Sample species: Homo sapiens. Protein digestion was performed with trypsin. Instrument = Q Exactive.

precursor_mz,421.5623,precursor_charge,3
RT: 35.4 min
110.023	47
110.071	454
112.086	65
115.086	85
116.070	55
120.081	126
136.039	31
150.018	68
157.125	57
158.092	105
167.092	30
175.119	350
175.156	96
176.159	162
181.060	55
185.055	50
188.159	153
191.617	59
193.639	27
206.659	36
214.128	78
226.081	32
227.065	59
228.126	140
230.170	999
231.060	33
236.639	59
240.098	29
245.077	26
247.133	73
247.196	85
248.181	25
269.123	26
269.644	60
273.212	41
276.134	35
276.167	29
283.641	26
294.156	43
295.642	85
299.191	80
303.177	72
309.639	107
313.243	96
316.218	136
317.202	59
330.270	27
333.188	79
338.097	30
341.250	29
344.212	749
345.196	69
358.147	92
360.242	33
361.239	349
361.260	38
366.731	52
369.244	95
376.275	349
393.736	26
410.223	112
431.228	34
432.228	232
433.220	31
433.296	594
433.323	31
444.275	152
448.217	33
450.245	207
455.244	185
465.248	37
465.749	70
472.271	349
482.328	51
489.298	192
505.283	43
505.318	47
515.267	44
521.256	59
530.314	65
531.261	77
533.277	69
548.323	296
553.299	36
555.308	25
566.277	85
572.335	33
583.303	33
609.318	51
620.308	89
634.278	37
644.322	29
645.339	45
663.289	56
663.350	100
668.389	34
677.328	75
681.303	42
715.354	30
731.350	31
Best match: (tmt)-NQQDDGK(tmt), 0.99
Modifications: a TMT 6/10/11-plex tag on the N-terminus and a TMT 6/10/11-plex tag on K7
Molecular formula: C46[13C]8H89N13[15N]2O19
Backbone bonds with an ion: 6 of 6
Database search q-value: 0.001
Source protein: Heterogeneous nuclear ribonucleoprotein D-like (HNRNPDL, O14979)
Protein positions: 143-149
Organism: Homo sapiens
Neutral mass: 1261.665 Da
Order not fixed by the main ion series: none
Identified fragments: whole tag 230.170; a1+ 316.218; b1+ 344.212; y1+ 376.275; y2+ 433.296; a2+ 444.275; b2-NH3+ 455.244; b2+ 472.271; y3-H2O+ 530.314; y3+ 548.323; a3+ 572.335; b3-NH3+ 583.303; y4-H2O+ 645.339; y4+ 663.350; b4+ 715.354
Further peaks fit a co-eluting peptide: (tmt)-SDTSGHFQR, 3+, precursor 421.88. Ions: y1+ 175.119; y2+ 303.177; b2+ 432.228; y3+ 450.245; b3+ 533.277; b4+ 620.308; y5+ 644.322; b5+ 677.328